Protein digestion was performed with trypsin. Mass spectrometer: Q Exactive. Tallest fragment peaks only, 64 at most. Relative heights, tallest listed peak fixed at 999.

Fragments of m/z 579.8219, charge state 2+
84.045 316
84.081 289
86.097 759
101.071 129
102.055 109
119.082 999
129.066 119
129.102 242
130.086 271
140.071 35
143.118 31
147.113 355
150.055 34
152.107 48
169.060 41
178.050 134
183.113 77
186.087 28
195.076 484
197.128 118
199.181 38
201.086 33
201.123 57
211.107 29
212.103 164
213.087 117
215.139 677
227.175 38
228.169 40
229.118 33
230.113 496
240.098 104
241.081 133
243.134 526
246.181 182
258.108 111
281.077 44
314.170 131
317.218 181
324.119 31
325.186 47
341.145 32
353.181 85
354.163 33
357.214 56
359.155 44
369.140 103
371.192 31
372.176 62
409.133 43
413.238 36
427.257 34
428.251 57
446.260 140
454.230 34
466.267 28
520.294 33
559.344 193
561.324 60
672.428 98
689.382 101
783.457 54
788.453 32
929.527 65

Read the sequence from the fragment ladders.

Charge 2+ and m/z 579.8219 put the neutral mass of the precursor at 1157.629 Da.

Series: y; read from: C-terminus; start: water plus a proton (19.018):
y1 147.113: +128.095 = K
y2 246.181: +99.068 = V
y3 317.218: +71.037 = A
y4 446.260: +129.042 = E
y5 559.344: +113.084 = L/I
y6 672.428: +113.084 = L/I
y8 929.527: +257.099 = a gap (could be A + W, or E + Q, in either order)
Beyond the last y ion, up to the whole peptide (MH+): 229.11 = a gap (could be Q + T, in either order)

The b series goes from the N-terminus, and its starting value is a proton (1.007):
b2 230.113: +229.106 = a gap (could be Q + T, in either order)
b3 359.155: +129.042 = E

Across the two ladders, b 359.155 to the complement of y 672.428: 128.06 = Q

From these steps alone: [229.106]EQLLEAVK. Any L could be I.

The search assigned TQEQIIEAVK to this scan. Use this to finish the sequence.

Gap 229.106 -> TQ (229.106)
Whole peptide: calculated 1157.629 Da, measured 1157.629.

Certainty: 99%
Peaks accounted for:
147.11 y1 +K
246.18 y2 +V
317.22 y3 +A
446.26 y4 +E
559.34 y5 +I
672.43 y6 +I
929.53 y8 +EQ
230.11 b2 +TQ
359.16 b3 +E
129.10 y1-H2O
130.09 y1-NH3
228.17 y2-H2O
428.25 y4-H2O
783.46 y7-NH3
520.29 y9-H2O²⁺
212.10 b2-H2O
213.09 b2-NH3
341.15 b3-H2O
314.17 int. IEA
353.18 int. EQI-H2O
371.19 int. EQI
413.24 int. IEAV
427.26 int. IIEA
84.05 Imm-E-H2O
84.08 Imm-K-NH3
86.10 Imm-L/I
101.07 Imm-Q
102.06 Imm-E